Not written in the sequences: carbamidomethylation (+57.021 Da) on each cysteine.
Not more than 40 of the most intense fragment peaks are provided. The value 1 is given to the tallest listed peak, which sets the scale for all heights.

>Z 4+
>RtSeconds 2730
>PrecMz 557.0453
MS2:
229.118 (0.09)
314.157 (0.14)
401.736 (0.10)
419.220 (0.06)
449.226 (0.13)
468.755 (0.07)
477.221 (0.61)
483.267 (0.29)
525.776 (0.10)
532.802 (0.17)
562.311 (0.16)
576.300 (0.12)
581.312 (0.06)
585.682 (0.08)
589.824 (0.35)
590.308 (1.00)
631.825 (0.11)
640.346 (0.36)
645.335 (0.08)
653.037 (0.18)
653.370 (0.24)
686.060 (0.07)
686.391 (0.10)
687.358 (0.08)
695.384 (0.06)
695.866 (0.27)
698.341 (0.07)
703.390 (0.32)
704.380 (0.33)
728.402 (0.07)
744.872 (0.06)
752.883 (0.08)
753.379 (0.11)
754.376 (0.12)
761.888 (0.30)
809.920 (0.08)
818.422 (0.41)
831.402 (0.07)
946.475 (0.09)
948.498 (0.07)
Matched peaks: {"401.74": "y7++", "483.27": "y8++ +Y", "532.80": "y9++ +V", "589.82": "y10++ +N", "640.35": "y11++ +T", "704.38": "y12++ +Q", "761.89": "y13++ +D", "314.16": "b2 +(carb)-RN", "477.22": "b3 +Y", "590.31": "b4 +I", "703.39": "b5 +L", "818.42": "b6 +D", "946.48": "b7 +Q", "948.50": "y8-NH3", "581.31": "y10-NH3++", "695.87": "y12-NH3++", "752.88": "y13-H2O++", "753.38": "y13-NH3++", "809.92": "y14-NH3++", "449.23": "a3", "562.31": "a4", "229.12": "int(LD)"}
Peptide candidates:
- (carb)-RNYILDQTNVYGSAQRRK: 99%
Modified residues: carbamylation on the N-terminus; Precursor error: +2.7 ppm; Backbone bonds with an ion: 10 of 17; Protein match: Heterogeneous nuclear ribonucleoprotein U-like protein 1 (HNRNPUL1, Q9BUJ2); Residues: 500-517; Organism: Homo sapiens; Neutral mass: 2224.152 Da; Order not shown by the fragments: R1-N2, G12-K18

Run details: Organism: Homo sapiens. Sample conditions: strain: U2OS; treatment: untreated; time: 0 h; extract: His10-SUMO-2 conjugate purification (denaturing). Digest: trypsin. Method used for fragmentation: HCD.